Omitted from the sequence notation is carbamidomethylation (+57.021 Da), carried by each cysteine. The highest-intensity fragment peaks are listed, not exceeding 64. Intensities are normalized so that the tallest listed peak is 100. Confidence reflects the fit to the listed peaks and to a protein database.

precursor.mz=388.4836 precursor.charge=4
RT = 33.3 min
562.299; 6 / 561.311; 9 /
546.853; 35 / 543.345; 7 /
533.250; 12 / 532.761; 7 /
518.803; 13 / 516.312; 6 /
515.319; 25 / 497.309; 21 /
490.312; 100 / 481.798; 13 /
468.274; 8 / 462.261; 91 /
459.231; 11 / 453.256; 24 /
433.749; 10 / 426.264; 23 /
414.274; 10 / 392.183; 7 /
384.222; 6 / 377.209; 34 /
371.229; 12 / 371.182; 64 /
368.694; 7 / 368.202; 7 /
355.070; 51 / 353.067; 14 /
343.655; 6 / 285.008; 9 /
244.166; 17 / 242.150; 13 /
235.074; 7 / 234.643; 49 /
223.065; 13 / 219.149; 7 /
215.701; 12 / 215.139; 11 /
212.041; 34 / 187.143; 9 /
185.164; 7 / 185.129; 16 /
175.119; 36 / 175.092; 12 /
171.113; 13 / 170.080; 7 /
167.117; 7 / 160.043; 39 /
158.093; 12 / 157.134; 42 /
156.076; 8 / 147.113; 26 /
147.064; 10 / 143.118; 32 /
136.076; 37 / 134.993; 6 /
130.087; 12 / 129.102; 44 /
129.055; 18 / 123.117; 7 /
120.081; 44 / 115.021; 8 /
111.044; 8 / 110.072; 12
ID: KTALTIGIAVDHRR (confidence 99%)
PTMs: none
Monoisotopic mass: 1549.9053 Da
Intensity explained: 30%
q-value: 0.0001
Source protein: 60S ribosomal protein L13 (Esi_0084_0036, D7G7K6)
Taxon: Ectocarpus siliculosus
Measured neutral mass: 1549.905 Da
Assignments: {"immonium H": 110.072, "y1-NH3+": 158.093, "y1+": 175.119, "y3++": 234.643, "internal-GIA": 242.150, "y6-H2O++": 368.202, "y6-NH3++": 368.694, "y6++": 377.209, "precursor-NH3++++": 384.222, "b4+": 414.274, "y7++": 433.749, "y8-H2O++": 453.256, "y8++": 462.261, "y3+": 468.274, "b5-H2O+": 497.309, "b5+": 515.319, "y9++": 518.803}

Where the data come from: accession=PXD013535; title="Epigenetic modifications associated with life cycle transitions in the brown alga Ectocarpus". Origin (species): Ectocarpus siliculosus. Experimental condition: strain: Ec32; material: histones from isolated nuclei; extract: acid-extracted histones, SDS-PAGE gel band, protease digest. Cleavage enzyme: trypsin. Instrument = Q Exactive HF-X; fragmentation = HCD.